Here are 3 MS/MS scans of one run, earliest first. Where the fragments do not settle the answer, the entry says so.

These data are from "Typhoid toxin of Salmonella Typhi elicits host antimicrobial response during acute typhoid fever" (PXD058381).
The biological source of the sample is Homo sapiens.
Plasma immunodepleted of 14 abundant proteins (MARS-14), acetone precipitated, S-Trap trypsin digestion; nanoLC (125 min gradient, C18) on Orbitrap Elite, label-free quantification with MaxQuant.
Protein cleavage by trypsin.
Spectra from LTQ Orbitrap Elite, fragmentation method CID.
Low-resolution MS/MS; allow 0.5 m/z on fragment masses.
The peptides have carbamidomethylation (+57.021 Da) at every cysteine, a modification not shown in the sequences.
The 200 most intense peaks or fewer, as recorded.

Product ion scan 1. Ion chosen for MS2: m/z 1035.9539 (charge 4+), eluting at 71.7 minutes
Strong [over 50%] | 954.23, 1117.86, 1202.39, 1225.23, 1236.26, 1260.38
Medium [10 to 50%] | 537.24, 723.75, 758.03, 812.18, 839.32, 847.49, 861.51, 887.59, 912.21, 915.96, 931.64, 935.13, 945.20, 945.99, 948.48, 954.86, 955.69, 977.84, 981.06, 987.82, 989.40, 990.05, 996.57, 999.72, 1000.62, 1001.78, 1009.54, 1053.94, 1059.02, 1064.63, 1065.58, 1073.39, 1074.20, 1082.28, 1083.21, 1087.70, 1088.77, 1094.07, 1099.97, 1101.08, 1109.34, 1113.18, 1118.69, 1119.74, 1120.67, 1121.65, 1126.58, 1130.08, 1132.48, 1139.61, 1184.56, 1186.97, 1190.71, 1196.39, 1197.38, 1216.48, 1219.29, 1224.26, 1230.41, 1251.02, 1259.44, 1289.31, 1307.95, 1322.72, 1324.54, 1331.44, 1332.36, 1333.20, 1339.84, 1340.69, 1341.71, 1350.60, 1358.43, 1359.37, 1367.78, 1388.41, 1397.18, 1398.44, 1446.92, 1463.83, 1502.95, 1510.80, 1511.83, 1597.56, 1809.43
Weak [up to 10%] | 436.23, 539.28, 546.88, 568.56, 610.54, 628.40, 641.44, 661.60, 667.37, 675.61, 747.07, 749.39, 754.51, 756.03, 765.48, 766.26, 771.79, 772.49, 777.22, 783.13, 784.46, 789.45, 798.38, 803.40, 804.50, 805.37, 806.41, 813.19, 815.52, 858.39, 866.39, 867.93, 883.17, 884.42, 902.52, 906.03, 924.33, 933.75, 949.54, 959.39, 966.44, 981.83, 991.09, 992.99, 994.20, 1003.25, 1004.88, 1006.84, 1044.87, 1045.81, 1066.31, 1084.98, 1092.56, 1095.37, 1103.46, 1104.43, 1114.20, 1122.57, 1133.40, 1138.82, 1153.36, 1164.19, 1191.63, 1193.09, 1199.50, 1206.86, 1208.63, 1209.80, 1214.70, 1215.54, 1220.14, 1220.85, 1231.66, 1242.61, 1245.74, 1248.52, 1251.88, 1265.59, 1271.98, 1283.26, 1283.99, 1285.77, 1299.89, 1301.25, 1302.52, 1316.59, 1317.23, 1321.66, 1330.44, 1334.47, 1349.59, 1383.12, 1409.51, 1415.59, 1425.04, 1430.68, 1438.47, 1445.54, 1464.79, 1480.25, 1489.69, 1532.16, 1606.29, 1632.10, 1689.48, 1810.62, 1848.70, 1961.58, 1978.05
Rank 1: QLYDHMIDDSMICAGNLQKPGQDTCQGDSGGPLTCEK as its M+1 isotope 0.60 or Q(+0.98)LYDHMIDDSMICAGNLQKPGQDTCQGDSGGPLTCEK 0.20 or another sequence or form 0.20
Identified fragments (top candidate): y3 (436.23) | y4 (537.24) | y7 (804.50) | y8 (861.51) | y9 (948.48) | y11 (1120.67) | y12 (1248.52) | y18²⁺ (954.23) | y20²⁺ (1082.28) | y21²⁺ (1138.82) | y23²⁺ (1224.26) | y24²⁺ (1259.44) | y25²⁺ (1339.84) | b11 (1349.59) | b14²⁺ (847.49) | b17²⁺ (989.40) | b18²⁺ (1053.94) | b19²⁺ (1117.86) | b25²⁺ (1446.92) | b26²⁺ (1510.80) | b7-NH3 (884.42) | b11-H2O (1331.44) | y9 M+1 (949.54) | b11-H2O M+1 (1332.36)

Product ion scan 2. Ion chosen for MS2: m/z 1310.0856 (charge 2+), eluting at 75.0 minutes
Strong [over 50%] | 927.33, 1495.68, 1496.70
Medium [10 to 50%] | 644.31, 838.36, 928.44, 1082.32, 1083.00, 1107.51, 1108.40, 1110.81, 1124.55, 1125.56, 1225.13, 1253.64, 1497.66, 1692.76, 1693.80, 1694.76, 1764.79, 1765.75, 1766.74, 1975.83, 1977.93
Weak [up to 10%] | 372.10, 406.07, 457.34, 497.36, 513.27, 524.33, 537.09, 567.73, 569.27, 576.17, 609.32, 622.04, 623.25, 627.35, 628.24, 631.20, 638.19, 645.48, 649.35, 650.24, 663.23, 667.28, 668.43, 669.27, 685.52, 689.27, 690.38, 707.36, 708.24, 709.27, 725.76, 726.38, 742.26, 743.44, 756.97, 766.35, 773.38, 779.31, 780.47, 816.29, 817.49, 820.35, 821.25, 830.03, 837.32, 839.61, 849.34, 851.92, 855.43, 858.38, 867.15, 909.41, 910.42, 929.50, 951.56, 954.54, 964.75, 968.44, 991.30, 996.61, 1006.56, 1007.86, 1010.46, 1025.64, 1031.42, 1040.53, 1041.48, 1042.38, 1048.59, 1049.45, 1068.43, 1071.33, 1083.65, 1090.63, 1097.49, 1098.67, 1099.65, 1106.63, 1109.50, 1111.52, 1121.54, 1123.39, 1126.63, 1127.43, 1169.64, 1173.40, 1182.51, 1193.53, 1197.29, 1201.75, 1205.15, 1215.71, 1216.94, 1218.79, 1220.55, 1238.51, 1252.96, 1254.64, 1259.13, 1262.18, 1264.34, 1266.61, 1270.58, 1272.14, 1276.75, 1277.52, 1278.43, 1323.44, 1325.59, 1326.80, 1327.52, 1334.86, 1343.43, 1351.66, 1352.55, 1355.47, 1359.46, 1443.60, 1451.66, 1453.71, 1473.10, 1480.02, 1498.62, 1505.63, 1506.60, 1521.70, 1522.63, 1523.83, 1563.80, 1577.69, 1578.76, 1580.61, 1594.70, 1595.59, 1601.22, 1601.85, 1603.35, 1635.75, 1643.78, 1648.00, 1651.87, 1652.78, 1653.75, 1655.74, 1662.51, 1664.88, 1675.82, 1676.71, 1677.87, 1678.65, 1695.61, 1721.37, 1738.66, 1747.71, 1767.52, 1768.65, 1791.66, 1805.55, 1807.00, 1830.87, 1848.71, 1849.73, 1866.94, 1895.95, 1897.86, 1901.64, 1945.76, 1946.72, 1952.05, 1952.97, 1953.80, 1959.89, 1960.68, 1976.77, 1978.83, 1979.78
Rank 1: NGPMGPPGM(+31.99)PGVP(+15.99)GPMGIPGEPGEEGR 0.25 or NGPMGPPGM(+31.99)PGVPGPM(+15.99)GIPGEPGEEGR 0.15 or another sequence or form 0.60
Identified fragments (top candidate): y6 (644.31) | y9 (927.33) | y11 (1097.49) | y13 (1325.59) | y15 (1495.68) | y16 (1594.70) | y22²⁺ (1082.32) | y23²⁺ (1110.81) | b8 (708.24) | b12 (1124.55) | b16 (1522.63) | b18 (1692.76) | b21 (1975.83) | y9-NH3 (910.42) | b12-H2O (1106.63) | b12-NH3 (1107.51) | b16-NH3 (1505.63) | b18-NH3 (1675.82) | a14 (1266.61) | y6 M+1 (645.48) | b8 M+1 (709.27) | y9 M+1 (928.44) | b12 M+1 (1125.56) | y15 M+1 (1496.70) | b16-NH3 M+1 (1506.60) | b18-NH3 M+1 (1676.71) | b21 M+1 (1976.77)

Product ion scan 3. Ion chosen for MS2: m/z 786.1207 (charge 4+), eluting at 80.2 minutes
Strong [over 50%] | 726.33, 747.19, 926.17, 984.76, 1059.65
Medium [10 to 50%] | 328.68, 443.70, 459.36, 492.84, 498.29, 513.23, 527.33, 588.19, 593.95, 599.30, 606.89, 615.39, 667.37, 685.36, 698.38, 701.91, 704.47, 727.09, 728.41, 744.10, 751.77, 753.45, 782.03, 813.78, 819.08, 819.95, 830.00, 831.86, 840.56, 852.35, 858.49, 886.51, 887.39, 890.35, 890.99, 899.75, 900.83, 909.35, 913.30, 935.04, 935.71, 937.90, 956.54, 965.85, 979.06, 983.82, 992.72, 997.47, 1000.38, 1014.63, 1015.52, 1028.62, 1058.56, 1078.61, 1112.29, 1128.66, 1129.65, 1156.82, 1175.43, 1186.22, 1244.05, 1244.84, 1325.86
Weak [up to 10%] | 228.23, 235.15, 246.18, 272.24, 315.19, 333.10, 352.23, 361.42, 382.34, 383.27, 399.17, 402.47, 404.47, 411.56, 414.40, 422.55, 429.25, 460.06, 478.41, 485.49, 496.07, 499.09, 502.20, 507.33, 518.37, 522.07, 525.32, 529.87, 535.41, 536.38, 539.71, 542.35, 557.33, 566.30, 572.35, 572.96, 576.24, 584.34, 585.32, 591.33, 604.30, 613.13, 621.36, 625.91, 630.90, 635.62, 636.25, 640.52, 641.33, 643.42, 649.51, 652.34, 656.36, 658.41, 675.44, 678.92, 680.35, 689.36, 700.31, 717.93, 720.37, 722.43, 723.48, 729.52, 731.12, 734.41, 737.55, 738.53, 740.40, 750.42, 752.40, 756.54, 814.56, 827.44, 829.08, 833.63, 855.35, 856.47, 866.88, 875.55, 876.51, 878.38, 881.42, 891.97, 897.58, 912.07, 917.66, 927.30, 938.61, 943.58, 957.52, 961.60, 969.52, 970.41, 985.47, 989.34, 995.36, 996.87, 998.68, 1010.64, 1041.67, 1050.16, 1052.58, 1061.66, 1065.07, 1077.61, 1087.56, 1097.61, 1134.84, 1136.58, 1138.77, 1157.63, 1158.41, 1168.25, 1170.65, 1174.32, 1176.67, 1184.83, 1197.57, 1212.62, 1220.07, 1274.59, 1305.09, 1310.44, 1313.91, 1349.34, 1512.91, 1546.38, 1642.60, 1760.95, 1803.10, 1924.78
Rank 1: QGYQLIE(-18.01)GNQVLHSFTAVCQDDGTWHR 0.60 or QGYQLIEGNQVLHS(-18.01)FTAVCQDDGTWHR 0.05 or another sequence or form 0.35
Identified fragments (top candidate): y3 (498.29) | y4 (599.30) | y5 (656.36) | y5²⁺ (328.68) | y7 (886.51) | y7²⁺ (443.70) | y8 (1014.63) | y15²⁺ (909.35) | y16²⁺ (965.85) | y21²⁺ (1220.07) | b9 (985.47) | b11 (1212.62) | b12 (1325.86) | b17²⁺ (935.04) | b18²⁺ (984.76) | b20²⁺ (1128.66) | b21²⁺ (1186.22) | b22²⁺ (1244.05) | y8-NH3 (997.47) | b6-H2O (685.36) | b16-H2O²⁺ (890.35) | b17-H2O²⁺ or y24-H2O³⁺ (926.17) | y3 M+1 (499.09)